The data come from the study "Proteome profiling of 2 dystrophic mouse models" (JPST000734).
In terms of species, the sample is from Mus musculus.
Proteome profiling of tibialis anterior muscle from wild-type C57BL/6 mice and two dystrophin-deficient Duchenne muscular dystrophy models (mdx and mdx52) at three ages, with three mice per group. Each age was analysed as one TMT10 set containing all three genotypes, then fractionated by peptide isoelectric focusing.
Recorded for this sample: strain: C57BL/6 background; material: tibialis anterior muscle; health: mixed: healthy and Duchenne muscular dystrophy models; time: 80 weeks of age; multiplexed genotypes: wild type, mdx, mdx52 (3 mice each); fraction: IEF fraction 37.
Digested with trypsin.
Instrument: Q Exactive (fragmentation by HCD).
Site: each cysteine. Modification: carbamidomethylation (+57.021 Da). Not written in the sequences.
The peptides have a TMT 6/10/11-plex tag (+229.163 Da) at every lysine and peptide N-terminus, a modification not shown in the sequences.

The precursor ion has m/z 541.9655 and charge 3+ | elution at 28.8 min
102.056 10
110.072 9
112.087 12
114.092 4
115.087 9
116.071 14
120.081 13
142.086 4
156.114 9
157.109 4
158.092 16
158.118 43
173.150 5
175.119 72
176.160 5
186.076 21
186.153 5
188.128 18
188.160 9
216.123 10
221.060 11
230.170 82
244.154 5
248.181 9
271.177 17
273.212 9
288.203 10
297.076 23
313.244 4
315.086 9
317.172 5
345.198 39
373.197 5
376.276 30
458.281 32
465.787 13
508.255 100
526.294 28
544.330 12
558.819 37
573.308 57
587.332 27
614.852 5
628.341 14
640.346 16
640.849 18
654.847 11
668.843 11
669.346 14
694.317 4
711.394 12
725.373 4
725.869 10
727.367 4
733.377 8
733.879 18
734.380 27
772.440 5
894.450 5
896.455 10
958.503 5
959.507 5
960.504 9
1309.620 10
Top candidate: DLDKADGM(diox)IR
ID confidence: 90%
Modifications: dioxidation on M8; Formula: C62[13C]8H120N16[15N]2O23S; Calculated monoisotopic mass: 1622.8704 Da; Precursor mass error: +2.7 ppm; Explained intensity: 58%; Bond coverage: 8 of 9; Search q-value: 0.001; From protein: Plectin (Plec, Q9QXS1); Protein positions: 589-598; Taxon: Mus musculus; Observed mass: 1622.875 Da
Annotated peaks:
102.056 10 n/a
110.072 9 n/a
112.087 12 Imm-R-NH3
114.092 4 n/a
115.087 9 n/a
116.071 14 n/a
120.081 13 n/a
142.086 4 n/a
156.114 9 n/a
157.109 4 y1-H2O
158.092 16 y1-NH3
158.118 43 n/a
173.150 5 n/a
175.119 72 y1
176.160 5 n/a
186.076 21 n/a
186.153 5 n/a
188.128 18 n/a
188.160 9 n/a
216.123 10 n/a
221.060 11 internal GM(diox)
230.170 82 intact tag
244.154 5 n/a
248.181 9 n/a
271.177 17 y2-NH3
273.212 9 n/a
288.203 10 y2
297.076 23 n/a
313.244 4 n/a
315.086 9 n/a
317.172 5 n/a
345.198 39 b1
373.197 5 n/a
376.276 30 n/a
458.281 32 b2
465.787 13 b4²⁺
508.255 100 y4
526.294 28 y7²⁺
544.330 12 internal DKA
558.819 37 b6²⁺
573.308 57 b3
587.332 27 b7²⁺
614.852 5 n/a
628.341 14 n/a
640.346 16 y9²⁺
640.849 18 y9²⁺ isotope
654.847 11 n/a
668.843 11 b8²⁺
669.346 14 b8²⁺ isotope
694.317 4 y6
711.394 12 n/a
725.373 4 n/a
725.869 10 n/a
727.367 4 n/a
733.377 8 n/a
733.879 18 n/a
734.380 27 n/a
772.440 5 n/a
894.450 5 n/a
896.455 10 n/a
958.503 5 n/a
959.507 5 n/a
960.504 9 n/a
1309.620 10 n/a